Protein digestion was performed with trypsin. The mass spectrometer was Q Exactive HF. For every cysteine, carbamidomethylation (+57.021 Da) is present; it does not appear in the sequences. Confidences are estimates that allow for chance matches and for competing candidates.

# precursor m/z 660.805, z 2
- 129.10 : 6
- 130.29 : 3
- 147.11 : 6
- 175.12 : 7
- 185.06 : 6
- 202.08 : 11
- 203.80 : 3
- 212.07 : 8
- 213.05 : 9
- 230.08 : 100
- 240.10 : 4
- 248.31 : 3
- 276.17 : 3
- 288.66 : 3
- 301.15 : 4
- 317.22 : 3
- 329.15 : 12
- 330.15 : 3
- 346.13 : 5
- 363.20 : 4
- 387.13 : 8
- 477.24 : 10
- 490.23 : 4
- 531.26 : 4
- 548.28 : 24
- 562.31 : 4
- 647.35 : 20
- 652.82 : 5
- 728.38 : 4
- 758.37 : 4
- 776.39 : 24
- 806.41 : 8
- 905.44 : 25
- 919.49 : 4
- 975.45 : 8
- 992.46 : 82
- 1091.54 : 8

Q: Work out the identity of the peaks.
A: 175.12 y1 | 276.17 y2 | 363.20 y3 | 477.24 y4 | 548.28 y5 | 647.35 y6 | 776.39 y7 | 905.44 y8 | 992.46 y9 | 1091.54 y10 | 230.08 b2 | 329.15 b3 | 975.45 y9-NH3 | 212.07 b2-H2O | 213.05 b2-NH3 | 202.08 a2 | 301.15 a3

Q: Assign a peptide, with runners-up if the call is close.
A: DNVSEEVANSTR
Confidence: firm, 99%

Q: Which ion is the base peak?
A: m/z 230.08 is assigned as b2, that is, the first 2 residues (DN), charge 1+.